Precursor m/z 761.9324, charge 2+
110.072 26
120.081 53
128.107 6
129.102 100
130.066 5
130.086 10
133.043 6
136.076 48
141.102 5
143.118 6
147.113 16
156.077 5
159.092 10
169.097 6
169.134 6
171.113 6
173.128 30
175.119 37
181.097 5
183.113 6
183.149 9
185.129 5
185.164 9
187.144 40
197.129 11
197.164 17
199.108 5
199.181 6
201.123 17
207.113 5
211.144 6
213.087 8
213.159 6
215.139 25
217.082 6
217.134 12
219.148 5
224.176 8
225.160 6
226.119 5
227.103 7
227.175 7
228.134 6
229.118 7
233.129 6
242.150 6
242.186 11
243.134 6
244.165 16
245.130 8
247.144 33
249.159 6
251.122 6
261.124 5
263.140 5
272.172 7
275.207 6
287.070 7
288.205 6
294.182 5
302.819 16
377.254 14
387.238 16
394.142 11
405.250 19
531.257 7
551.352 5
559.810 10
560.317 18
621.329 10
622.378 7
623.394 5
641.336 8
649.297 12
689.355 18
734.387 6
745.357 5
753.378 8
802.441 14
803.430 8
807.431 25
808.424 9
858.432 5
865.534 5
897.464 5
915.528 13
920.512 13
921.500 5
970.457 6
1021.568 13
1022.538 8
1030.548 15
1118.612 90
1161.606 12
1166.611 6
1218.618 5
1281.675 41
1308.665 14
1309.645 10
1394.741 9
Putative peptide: KIYPTIWWLFR
Confidence: 99%
Mods: none
Calculated mass: 1521.8496 Da
Precursor error: +0.4 ppm
Intensity explained: 33%
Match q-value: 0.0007
Residues whose order the peaks leave open: K1-I2, W7-F10
Fragment annotation: y(1) 175.12, y(5) 807.43, y(6) 920.51, y(7) 1021.57, y(8) 1118.61, y(8)²⁺ 559.81, y(9) 1281.68, y(9)²⁺ 641.34, b(2) 242.19, b(3) 405.25, b(2)-H2O 224.18, b(2)-NH3 225.16, b(3)-H2O 387.24, a(3) 377.25, imm. F 120.08, imm. Y 136.08, imm. W 159.09
Likely co-fragmented peptide: TIFMDLIEVQSAR [z=2] - b(2) 215.14, y(5) 560.32, y(6) 689.36, y(7) 802.44, y(8) 915.53, y(9) 1030.55, y(11) 1308.67

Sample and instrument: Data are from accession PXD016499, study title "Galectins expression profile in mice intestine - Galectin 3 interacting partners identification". The specimen is from Mus musculus. Sample details: strain: C57BL/6; material: jejunum enterocytes. Digested with trypsin. Ion dissociation was performed by HCD.